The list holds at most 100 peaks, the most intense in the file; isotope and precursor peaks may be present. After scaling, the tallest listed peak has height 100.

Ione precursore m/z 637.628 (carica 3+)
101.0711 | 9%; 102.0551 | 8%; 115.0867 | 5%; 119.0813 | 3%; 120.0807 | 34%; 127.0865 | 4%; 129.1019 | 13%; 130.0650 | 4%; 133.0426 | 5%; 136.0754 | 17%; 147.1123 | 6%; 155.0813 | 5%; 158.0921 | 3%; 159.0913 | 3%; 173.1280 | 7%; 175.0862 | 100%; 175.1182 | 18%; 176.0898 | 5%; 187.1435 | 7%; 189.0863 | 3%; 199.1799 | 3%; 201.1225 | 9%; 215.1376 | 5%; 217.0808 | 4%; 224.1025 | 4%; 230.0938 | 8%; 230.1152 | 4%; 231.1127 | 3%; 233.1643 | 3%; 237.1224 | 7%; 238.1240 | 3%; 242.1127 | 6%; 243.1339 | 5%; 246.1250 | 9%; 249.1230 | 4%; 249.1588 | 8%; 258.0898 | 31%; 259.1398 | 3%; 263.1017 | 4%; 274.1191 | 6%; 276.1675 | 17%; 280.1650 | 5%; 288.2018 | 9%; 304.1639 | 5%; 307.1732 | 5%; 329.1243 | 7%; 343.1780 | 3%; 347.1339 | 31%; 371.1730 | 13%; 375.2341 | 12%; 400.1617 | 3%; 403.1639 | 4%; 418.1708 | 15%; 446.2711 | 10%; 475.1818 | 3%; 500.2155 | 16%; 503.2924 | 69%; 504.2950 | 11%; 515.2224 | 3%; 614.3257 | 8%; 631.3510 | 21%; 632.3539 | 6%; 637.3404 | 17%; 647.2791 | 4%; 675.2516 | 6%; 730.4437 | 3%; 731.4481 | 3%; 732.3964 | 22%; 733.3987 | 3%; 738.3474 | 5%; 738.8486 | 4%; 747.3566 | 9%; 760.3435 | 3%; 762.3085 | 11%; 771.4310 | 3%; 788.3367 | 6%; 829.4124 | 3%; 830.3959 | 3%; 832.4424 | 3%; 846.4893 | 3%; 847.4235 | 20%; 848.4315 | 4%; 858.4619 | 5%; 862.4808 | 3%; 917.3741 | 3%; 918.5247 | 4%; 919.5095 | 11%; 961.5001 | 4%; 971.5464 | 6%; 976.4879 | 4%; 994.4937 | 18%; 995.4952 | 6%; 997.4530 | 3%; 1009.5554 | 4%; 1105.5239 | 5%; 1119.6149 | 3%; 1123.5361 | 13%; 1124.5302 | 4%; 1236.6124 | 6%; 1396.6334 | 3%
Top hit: SGW(+15.99)APC(+57.02)IEFDTQGAVTR (moderate)
Fragment assignments:
ion	m/z
y1	175.1182
y2	276.1675
y3	375.2341
y4	446.2711
y5	503.2924
y6	631.3510
y7	732.3964
y8	847.4235
y9	994.4937
y10	1123.5361
y11	1236.6124
y13 2+	747.3566
b3	347.1339
b4	418.1708
b5	515.2224
b6	675.2516
b7	788.3367
b8	917.3741
y1-NH3	158.0921
y2-NH3	259.1398
y6-NH3	614.3257
y6-H2O 2+	307.1732
y8-H2O	829.4124
y8-NH3	830.3959
y9-H2O	976.4879
y10-H2O	1105.5239
y13-H2O 2+	738.3474
b3-H2O	329.1243
b4-H2O	400.1617
a7	760.3435
internal VT-CO	173.1280
internal DT-CO	189.0863
internal VT	201.1225
internal IE-CO	215.1376
internal DT	217.0808
internal PC(+57.02)-CO	230.0938
internal IE	243.1339
internal W(+15.99)A-CO	246.1250
internal PC(+57.02)	258.0898
internal FD	263.1017
internal W(+15.99)A	274.1191
internal W(+15.99)AP	371.1730
internal C(+57.02)IE	403.1639
internal PC(+57.02)IE	500.2155
internal PC(+57.02)IEF	647.2791
internal PC(+57.02)IEFD	762.3085
immonium Q	101.0711
immonium E	102.0551
immonium F	120.0807
immonium C(cam)	133.0426
immonium W	159.0913
y5 13C	504.2950
y6 13C	632.3539
y7 13C	733.3987
y13-H2O 2+ 13C	738.8486
y8 13C	848.4315
y9 13C	995.4952
y10 13C	1124.5302

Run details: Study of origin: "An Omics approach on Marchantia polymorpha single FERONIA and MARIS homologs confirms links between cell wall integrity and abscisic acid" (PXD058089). The sample was obtained from Marchantia polymorpha. Sample conditions: run type: fraction series; material: thallus with rhizoids; pooled conditions: Tak-1, Tak-2, Mpfer-1, Mpmri-1; extract: strong cation exchange fractionation; fraction: SCX fraction 7. Protein cleavage by trypsin. The instrument in this experiment was Q Exactive Plus; ions were fragmented by HCD.